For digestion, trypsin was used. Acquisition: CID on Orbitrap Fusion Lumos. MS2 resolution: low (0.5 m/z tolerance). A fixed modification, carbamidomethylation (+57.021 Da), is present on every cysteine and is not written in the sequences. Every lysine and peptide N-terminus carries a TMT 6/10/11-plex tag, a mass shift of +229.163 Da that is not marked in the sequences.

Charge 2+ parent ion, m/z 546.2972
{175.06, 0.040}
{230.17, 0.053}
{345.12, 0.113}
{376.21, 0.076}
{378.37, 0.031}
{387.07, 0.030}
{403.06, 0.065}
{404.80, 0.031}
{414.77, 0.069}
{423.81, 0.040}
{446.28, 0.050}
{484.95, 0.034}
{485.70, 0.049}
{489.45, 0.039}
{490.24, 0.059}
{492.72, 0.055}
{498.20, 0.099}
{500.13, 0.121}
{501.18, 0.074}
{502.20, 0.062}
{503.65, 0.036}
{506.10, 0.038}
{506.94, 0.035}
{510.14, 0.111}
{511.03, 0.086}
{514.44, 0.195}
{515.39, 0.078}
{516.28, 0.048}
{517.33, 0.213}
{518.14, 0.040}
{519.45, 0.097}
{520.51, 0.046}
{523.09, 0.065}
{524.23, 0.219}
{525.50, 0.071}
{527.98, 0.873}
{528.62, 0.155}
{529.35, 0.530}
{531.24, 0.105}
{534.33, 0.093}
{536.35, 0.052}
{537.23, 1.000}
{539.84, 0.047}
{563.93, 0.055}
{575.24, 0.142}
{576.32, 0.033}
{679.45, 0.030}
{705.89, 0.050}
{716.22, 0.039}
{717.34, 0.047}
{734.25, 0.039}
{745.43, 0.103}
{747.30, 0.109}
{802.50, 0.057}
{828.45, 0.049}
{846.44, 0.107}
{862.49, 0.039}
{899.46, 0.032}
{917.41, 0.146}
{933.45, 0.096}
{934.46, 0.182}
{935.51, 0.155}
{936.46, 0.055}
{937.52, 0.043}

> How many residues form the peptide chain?
Length: 8 residues.

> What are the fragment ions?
{"y1": 175.06, "b1": 345.12, "b2": 446.28, "y5": 517.33, "y5 isotope": 518.14, "precursor-H2O++": 537.23, "b3": 575.24, "b3 isotope": 576.32, "a5": 717.34, "b5": 745.43, "y7": 747.30, "b6-H2O": 828.45, "b6": 846.44, "b7-H2O": 899.46, "b7": 917.41}

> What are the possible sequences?
- DTEGLTAR (99%)

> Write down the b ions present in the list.
b1, b2, b3, b5, b6 and b7.

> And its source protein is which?
Integrator complex subunit 4 (Ints4, A0ABK0LSN0), residues 221 to 228.

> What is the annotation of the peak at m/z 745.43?
The ion b5 gives the peak at m/z 745.43; it corresponds to the first 5 residues (DTEGL), charge 1+.